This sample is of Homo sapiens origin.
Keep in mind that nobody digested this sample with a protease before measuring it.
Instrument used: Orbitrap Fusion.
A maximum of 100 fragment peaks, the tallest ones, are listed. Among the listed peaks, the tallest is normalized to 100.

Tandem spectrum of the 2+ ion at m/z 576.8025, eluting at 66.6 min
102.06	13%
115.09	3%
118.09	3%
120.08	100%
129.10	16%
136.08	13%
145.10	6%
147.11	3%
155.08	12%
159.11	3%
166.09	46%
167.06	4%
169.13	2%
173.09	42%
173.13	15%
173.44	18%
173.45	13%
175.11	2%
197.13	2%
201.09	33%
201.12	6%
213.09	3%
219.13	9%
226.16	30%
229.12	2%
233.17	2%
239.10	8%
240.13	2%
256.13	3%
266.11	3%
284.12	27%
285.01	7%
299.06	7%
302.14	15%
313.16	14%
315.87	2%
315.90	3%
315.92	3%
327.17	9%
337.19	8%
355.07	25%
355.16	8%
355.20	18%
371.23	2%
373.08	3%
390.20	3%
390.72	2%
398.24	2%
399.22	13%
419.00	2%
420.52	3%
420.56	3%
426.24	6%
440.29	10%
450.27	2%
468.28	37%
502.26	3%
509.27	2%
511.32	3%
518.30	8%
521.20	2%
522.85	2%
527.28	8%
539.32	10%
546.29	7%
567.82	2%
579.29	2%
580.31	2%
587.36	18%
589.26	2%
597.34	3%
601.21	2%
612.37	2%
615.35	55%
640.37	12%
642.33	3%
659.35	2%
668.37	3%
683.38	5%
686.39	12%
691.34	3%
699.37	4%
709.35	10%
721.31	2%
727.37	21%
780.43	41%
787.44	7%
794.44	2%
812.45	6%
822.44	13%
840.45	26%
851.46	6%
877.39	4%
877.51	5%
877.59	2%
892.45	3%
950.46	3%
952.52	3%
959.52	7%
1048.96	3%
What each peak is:
* 166.09 = y1
* 313.16 = y2
* 426.24 = y3
* 683.38 = y5
* 780.43 = y6
* 390.72 = y6²⁺
* 851.46 = y7
* 952.52 = y8
* 201.09 = b2
* 302.14 = b3
* 727.37 = b7
* 840.45 = b8
* 284.12 = b3-H2O
* 355.16 = b4-H2O
* 580.31 = b6-H2O
* 709.35 = b7-H2O
* 822.44 = b8-H2O
* 173.09 = a2
* 699.37 = a7
* 812.45 = a8
* 226.16 = internal PK
* 337.19 = internal PKE-H2O
* 355.20 = internal PKE
* 371.23 = internal KEL
* 390.20 = internal ELF
* 398.24 = internal TAPK
* 468.28 = internal PKEL
* 518.30 = internal KELF
* 615.35 = internal PKELF
* 102.06 = immonium E
* 120.08 = immonium F
Top hit: AETAPKELFF
Certainty: 99%
Other contenders: nothing close
Mods: none | Molecular formula: C55H81N11O16 | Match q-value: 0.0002 | Source protein: Extracellular matrix organizing protein FRAS1 (FRAS1, Q86XX4)